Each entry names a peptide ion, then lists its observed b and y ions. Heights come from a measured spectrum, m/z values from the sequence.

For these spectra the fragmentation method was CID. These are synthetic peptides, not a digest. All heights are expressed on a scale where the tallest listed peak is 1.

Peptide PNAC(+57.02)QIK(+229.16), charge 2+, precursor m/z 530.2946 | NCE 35
m_z 212.103, I 0.110, annotation b2 | m_z 283.140, I 0.100, annotation b3 | m_z 376.276, I 1.000, annotation y1 | m_z 389.228, I 0.030, annotation y4++ | m_z 424.747, I 0.030, annotation y5++ |
m_z 443.171, I 0.100, annotation b4 | m_z 481.768, I 0.040, annotation y6++ | m_z 489.360, I 0.290, annotation y2 | m_z 571.229, I 0.070, annotation b5 | m_z 617.418, I 0.210, annotation y3 |
m_z 684.313, I 0.160, annotation b6 | m_z 777.449, I 0.180, annotation y4 | m_z 848.486, I 0.210, annotation y5 | m_z 962.529, I 0.020, annotation y6

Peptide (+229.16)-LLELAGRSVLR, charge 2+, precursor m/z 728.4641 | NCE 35
m_z 288.203, I 0.020, annotation y2 | m_z 315.706, I 0.040, annotation y5++ | m_z 343.254, I 0.140, annotation b1 | m_z 344.217, I 0.030, annotation y6++ | m_z 387.271, I 0.040, annotation y3 |
m_z 456.338, I 0.100, annotation b2 | m_z 474.303, I 0.080, annotation y4 | m_z 491.816, I 0.030, annotation b7++ | m_z 500.799, I 0.050, annotation y9++ | m_z 535.332, I 0.030, annotation b8++ |
m_z 557.341, I 0.070, annotation y10++ | m_z 584.866, I 0.050, annotation b9++ | m_z 585.381, I 0.290, annotation b3 | m_z 630.405, I 0.040, annotation y5 | m_z 641.408, I 0.240, annotation b10++ |
m_z 687.426, I 0.060, annotation y6 | m_z 698.465, I 1.000, annotation b4 | m_z 758.463, I 0.040, annotation y7 | m_z 769.502, I 0.060, annotation b5 | m_z 826.524, I 0.030, annotation b6 |
m_z 871.547, I 0.140, annotation y8 | m_z 982.625, I 0.060, annotation b7 | m_z 1000.590, I 0.070, annotation y9 | m_z 1069.657, I 0.010, annotation b8 | m_z 1113.674, I 0.050, annotation y10 |
m_z 1168.725, I 0.030, annotation b9 | m_z 1281.809, I 0.200, annotation b10

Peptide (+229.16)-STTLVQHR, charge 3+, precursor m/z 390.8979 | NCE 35
m_z 156.593, I 0.029, annotation y2++ | m_z 175.119, I 0.177, annotation y1 | m_z 220.622, I 0.029, annotation y3++ | m_z 270.156, I 0.279, annotation y4++ | m_z 312.178, I 0.235, annotation y2 |
m_z 317.202, I 0.029, annotation b1 | m_z 326.698, I 0.147, annotation y5++ | m_z 377.222, I 0.191, annotation y6++ | m_z 418.250, I 0.059, annotation b2 | m_z 427.746, I 0.029, annotation y7++ |
m_z 440.236, I 1.000, annotation y3 | m_z 498.787, I 0.118, annotation b7++ | m_z 519.298, I 0.382, annotation b3 | m_z 539.305, I 0.441, annotation y4 | m_z 632.382, I 0.529, annotation b4 |
m_z 652.389, I 0.044, annotation y5 | m_z 731.450, I 0.044, annotation b5 | m_z 859.509, I 0.029, annotation b6

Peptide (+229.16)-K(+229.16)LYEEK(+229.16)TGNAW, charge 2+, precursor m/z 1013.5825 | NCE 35
m_z 587.428, I 0.210, annotation b1 | m_z 700.512, I 0.100, annotation b2 | m_z 739.963, I 0.170, annotation b6++ | m_z 790.487, I 0.120, annotation b7++ | m_z 818.997, I 0.110, annotation b8++ |
m_z 863.576, I 0.090, annotation b3 | m_z 876.019, I 0.710, annotation b9++ | m_z 905.504, I 0.170, annotation y6 | m_z 911.538, I 1.000, annotation b10++ | m_z 992.618, I 0.200, annotation b4 |
m_z 1034.547, I 0.130, annotation y7 | m_z 1121.661, I 0.180, annotation b5 | m_z 1163.589, I 0.080, annotation y8 | m_z 1326.653, I 0.130, annotation y9 | m_z 1439.737, I 0.170, annotation y10 |
m_z 1478.919, I 0.020, annotation b6

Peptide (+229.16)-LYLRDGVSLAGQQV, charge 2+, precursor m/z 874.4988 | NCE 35
m_z 343.254, I 0.096, annotation b1 | m_z 431.225, I 0.027, annotation y4 | m_z 502.262, I 0.041, annotation y5 | m_z 506.318, I 0.082, annotation b2 | m_z 523.813, I 0.014, annotation b7++ |
m_z 567.329, I 0.041, annotation b8++ | m_z 615.346, I 0.110, annotation y6 | m_z 619.402, I 0.068, annotation b3 | m_z 621.844, I 0.014, annotation y12++ | m_z 623.871, I 0.068, annotation b9++ |
m_z 659.390, I 0.137, annotation b10++ | m_z 687.901, I 0.068, annotation b11++ | m_z 702.378, I 0.082, annotation y7 | m_z 703.375, I 0.027, annotation y13++ | m_z 751.930, I 0.384, annotation b12++ |
m_z 775.503, I 0.288, annotation b4 | m_z 801.446, I 0.192, annotation y8 | m_z 815.959, I 0.822, annotation b13++ | m_z 858.468, I 0.178, annotation y9 | m_z 890.530, I 1.000, annotation b5 |
m_z 947.551, I 0.014, annotation b6 | m_z 1046.620, I 0.082, annotation b7 | m_z 1129.596, I 0.041, annotation y11 | m_z 1133.652, I 0.027, annotation b8 | m_z 1242.680, I 0.055, annotation y12 |
m_z 1246.736, I 0.068, annotation b9 | m_z 1317.773, I 0.082, annotation b10 | m_z 1374.794, I 0.041, annotation b11 | m_z 1405.743, I 0.082, annotation y13 | m_z 1502.853, I 0.082, annotation b12

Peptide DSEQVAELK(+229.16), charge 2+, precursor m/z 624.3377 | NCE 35
m_z 332.109, I 0.020, annotation b3 | m_z 345.223, I 0.020, annotation y4++ | m_z 376.276, I 1.000, annotation y1 | m_z 458.787, I 0.080, annotation y6++ | m_z 460.167, I 0.080, annotation b4 |
m_z 489.360, I 0.640, annotation y2 | m_z 523.308, I 0.050, annotation y7++ | m_z 559.236, I 0.480, annotation b5 | m_z 618.402, I 0.330, annotation y3 | m_z 630.273, I 0.040, annotation b6 |
m_z 689.440, I 0.720, annotation y4 | m_z 759.316, I 0.450, annotation b7 | m_z 788.508, I 0.190, annotation y5 | m_z 872.400, I 0.790, annotation b8 | m_z 916.567, I 0.020, annotation y6

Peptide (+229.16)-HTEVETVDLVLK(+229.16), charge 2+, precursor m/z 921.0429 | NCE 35
m_z 367.229, I 0.220, annotation b1 | m_z 376.276, I 0.370, annotation y1 | m_z 463.743, I 0.020, annotation b6++ | m_z 468.277, I 0.110, annotation b2 | m_z 489.360, I 0.530, annotation y2 |
m_z 570.790, I 0.200, annotation b8++ | m_z 588.428, I 0.230, annotation y3 | m_z 597.319, I 0.460, annotation b3 | m_z 627.332, I 0.010, annotation b9++ | m_z 696.388, I 0.310, annotation b4 |
m_z 701.512, I 1.000, annotation y4 | m_z 816.539, I 0.380, annotation y5 | m_z 825.430, I 0.430, annotation b5 | m_z 915.608, I 0.010, annotation y6 | m_z 926.478, I 0.070, annotation b6 |
m_z 1016.655, I 0.310, annotation y7 | m_z 1025.547, I 0.180, annotation b7 | m_z 1140.573, I 0.740, annotation b8 | m_z 1145.698, I 0.280, annotation y8 | m_z 1244.766, I 0.290, annotation y9 |
m_z 1253.657, I 0.180, annotation b9 | m_z 1352.726, I 0.300, annotation b10 | m_z 1373.809, I 0.120, annotation y10 | m_z 1465.810, I 0.120, annotation b11 | m_z 1474.857, I 0.290, annotation y11

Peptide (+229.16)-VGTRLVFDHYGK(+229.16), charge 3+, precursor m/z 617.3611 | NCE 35
m_z 322.208, I 0.010, annotation b4++ | m_z 329.239, I 0.010, annotation b1 | m_z 367.213, I 0.020, annotation y4++ | m_z 376.276, I 0.020, annotation y1 | m_z 428.284, I 0.010, annotation b6++ |
m_z 433.297, I 0.110, annotation y2 | m_z 501.819, I 0.020, annotation b7++ | m_z 547.795, I 0.010, annotation y7++ | m_z 559.332, I 1.000, annotation b8++ | m_z 596.361, I 0.210, annotation y3 |
m_z 604.337, I 0.020, annotation y8++ | m_z 627.861, I 0.050, annotation b9++ | m_z 709.393, I 0.050, annotation b10++ | m_z 732.912, I 0.030, annotation y10++ | m_z 733.419, I 0.510, annotation y4 |
m_z 737.904, I 0.010, annotation b11++ | m_z 761.422, I 0.050, annotation y11++ | m_z 848.446, I 0.180, annotation y5 | m_z 1117.657, I 0.020, annotation b8

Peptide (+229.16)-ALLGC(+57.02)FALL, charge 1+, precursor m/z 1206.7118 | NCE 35
m_z 414.291, I 0.060, annotation b2 | m_z 527.375, I 0.080, annotation b3 | m_z 584.397, I 0.040, annotation b4 | m_z 744.428, I 0.070, annotation b5 | m_z 891.496, I 0.220, annotation b6 |
m_z 906.512, I 0.020, annotation y8 | m_z 962.533, I 0.710, annotation b7 | m_z 1075.617, I 1.000, annotation b8